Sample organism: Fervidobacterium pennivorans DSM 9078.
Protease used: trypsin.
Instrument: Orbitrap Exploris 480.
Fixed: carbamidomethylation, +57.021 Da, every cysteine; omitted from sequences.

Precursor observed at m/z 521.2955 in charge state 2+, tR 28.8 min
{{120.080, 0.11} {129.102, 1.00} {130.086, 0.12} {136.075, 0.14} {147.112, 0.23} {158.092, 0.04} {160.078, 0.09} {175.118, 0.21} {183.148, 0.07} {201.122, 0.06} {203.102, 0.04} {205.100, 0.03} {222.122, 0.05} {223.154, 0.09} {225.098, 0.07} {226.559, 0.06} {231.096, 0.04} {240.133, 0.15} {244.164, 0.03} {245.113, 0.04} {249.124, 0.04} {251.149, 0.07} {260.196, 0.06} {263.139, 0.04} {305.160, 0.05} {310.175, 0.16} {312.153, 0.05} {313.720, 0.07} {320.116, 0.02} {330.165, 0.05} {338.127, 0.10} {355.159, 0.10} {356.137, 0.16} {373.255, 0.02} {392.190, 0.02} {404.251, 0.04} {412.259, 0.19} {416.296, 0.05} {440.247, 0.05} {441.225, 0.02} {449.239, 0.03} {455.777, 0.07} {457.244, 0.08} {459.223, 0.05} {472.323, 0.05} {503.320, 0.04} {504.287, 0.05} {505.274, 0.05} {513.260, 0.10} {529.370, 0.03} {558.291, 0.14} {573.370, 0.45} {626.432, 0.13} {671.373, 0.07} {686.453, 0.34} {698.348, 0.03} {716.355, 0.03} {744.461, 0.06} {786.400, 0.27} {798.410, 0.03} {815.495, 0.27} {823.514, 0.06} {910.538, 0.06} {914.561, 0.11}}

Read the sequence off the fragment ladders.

With m/z 521.2955 and charge 2+, the precursor has a neutral mass of 1040.576 Da.

Here is the y series, read from the C-terminus and starting from water plus a proton (19.018):
y1 175.118: +156.100 = R
y3 373.255: +198.137 = perhaps V + V
y4 472.323: +99.068 = V
y5 573.370: +101.047 = T
y6 686.453: +113.083 = L/I
y7 823.514: +137.061 = H
y8 910.538: +87.024 = S
From the end of the y ladder to the whole peptide (MH+): 131.05 = M

From these steps alone: MSHLTV(198.137 Da)R. Leu and Ile weigh the same, so both are written L.

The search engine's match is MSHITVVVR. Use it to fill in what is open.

198.137: VV, 198.137 by calculation
The whole peptide comes to 1040.580 Da, against 1040.576 measured.

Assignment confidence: 99%
Matched peaks:
y(1)-NH3	158.092
y(1)	175.118
b(3)-H2O	338.127
b(3)	356.137
y(3)	373.255
y(7)(2+)	412.259
y(8)(2+)	455.777
y(4)	472.323
y(5)	573.370
y(6)	686.453
y(7)	823.514
y(8)	910.538